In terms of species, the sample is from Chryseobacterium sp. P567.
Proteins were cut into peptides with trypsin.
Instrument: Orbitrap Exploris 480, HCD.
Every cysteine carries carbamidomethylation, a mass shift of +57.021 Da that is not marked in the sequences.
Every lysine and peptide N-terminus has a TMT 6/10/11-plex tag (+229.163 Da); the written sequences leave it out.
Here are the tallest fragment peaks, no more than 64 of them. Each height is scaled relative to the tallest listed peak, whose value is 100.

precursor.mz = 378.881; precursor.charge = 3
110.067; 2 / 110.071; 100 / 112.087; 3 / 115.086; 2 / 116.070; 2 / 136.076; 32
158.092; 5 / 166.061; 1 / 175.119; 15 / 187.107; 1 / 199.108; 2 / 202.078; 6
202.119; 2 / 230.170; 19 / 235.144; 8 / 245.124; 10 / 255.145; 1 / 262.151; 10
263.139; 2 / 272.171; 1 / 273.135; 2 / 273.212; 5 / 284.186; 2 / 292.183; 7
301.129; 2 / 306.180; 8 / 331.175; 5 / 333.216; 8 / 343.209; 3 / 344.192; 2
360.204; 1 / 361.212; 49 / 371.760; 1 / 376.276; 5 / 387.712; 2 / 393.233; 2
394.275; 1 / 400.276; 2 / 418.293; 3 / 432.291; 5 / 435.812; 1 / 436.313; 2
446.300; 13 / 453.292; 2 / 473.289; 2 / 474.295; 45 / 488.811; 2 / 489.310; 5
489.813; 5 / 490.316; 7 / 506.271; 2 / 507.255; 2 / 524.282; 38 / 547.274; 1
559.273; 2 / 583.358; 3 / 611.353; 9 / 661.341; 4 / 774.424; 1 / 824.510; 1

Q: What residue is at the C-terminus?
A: Arginine, R.

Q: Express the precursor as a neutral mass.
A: The calculation (m/z − 1.00728) × 3 returns 1133.621 Da.

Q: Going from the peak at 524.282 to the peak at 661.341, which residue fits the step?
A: The peaks are 137.059 apart, matching histidine (H) with residue mass 137.059.

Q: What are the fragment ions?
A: [(175.12, "y1"), (262.15, "y2"), (524.28, "y4"), (661.34, "y5"), (331.18, "y5^2+"), (361.21, "b1"), (474.30, "b2"), (611.35, "b3"), (306.18, "b3^2+"), (387.71, "b4^2+"), (158.09, "y1-17"), (245.12, "y2-17"), (343.21, "y3-18"), (344.19, "y3-17"), (506.27, "y4-18"), (507.26, "y4-17"), (333.22, "a1"), (446.30, "a2"), (583.36, "a3"), (187.11, "internal VS"), (235.14, "internal YV-28"), (263.14, "internal YV"), (273.14, "internal HY-28"), (301.13, "internal HY"), (110.07, "imm(H)"), (112.09, "imm(R-17)"), (136.08, "imm(Y)"), (230.17, "whole tag")]

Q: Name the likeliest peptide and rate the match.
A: MIHYVSR
Chance of being right: 99%

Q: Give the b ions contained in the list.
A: b1, b2, b3 and b4.

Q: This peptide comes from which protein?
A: DNA ligase (ligA, A0AAD1DXY7, Chryseobacterium indologenes), residues 436 to 442 (other genes whose proteins hold it: 1).

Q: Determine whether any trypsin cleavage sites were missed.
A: None.

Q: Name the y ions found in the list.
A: y1, y2, y4 and y5.